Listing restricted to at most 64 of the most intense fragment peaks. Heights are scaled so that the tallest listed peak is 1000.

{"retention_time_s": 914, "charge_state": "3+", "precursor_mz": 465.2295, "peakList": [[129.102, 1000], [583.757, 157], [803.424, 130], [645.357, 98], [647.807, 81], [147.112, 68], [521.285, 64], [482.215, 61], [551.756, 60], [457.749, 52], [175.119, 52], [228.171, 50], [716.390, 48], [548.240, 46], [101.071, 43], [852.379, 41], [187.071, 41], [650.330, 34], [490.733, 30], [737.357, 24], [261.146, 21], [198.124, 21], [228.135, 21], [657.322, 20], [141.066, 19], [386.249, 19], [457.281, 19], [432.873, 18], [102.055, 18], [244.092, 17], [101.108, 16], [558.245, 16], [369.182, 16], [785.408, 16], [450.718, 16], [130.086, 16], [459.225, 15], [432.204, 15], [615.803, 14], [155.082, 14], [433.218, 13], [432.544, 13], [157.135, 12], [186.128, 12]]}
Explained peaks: [(175.119, "y1"), (521.285, "y4"), (261.146, "y4²⁺"), (650.330, "y5"), (737.357, "y6"), (369.182, "y6²⁺"), (852.379, "y7"), (490.733, "y8²⁺"), (548.240, "y9²⁺"), (583.757, "y10²⁺"), (647.807, "y11²⁺"), (432.204, "y11³⁺"), (228.171, "b2"), (657.322, "b6"), (386.249, "y3-CH4SO"), (433.218, "y3-NH3"), (482.215, "y8-NH3²⁺"), (551.756, "y10-CH4SO²⁺"), (615.803, "y11-CH4SO²⁺"), (459.225, "prec-H2O³⁺"), (101.071, "immonium Q"), (101.108, "immonium K"), (102.055, "immonium E")]
Likeliest peptide: VKADQDSEAM[Oxidation]KR, high, 99%
Calculated mass: 1392.6667 Da
Error: -0.0 ppm
Cleavages seen: 9 of 11
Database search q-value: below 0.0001
From protein: Talin-1 (TLN1, Q9Y490)
Position in protein: 2444-2455
Measured neutral mass: 1392.667 Da
Order not fixed by the main ion series: A9-K11

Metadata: Biological source: Homo sapiens. Sample details: strain: M9-ENL1; material: cell lysate; extract: neutravidin pull-down with biotinylated micheliolide probe. Cleaved with trypsin. Run on Q Exactive Plus, fragmented with HCD.